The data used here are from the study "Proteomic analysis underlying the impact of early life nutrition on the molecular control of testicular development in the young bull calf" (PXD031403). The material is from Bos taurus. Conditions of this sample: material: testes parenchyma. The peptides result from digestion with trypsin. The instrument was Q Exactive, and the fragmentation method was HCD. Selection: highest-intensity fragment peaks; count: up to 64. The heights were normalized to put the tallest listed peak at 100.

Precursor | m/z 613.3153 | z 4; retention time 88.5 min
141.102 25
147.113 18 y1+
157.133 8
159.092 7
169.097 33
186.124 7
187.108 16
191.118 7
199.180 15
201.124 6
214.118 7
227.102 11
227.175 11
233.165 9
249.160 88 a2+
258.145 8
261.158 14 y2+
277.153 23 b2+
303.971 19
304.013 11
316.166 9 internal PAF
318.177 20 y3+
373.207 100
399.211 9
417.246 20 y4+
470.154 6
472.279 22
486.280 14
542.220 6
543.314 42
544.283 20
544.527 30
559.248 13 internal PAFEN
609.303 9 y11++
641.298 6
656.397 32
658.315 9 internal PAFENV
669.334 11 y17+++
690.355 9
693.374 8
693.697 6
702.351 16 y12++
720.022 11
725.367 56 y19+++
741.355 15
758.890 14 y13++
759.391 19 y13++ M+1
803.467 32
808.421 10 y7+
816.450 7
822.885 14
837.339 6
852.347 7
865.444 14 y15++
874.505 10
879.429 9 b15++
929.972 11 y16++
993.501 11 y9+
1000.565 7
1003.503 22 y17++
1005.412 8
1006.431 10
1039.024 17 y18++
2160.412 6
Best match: YLPAFENVLK(cm)SHGQDYLVGNK (75%)
Neutral mass: 2449.232 Da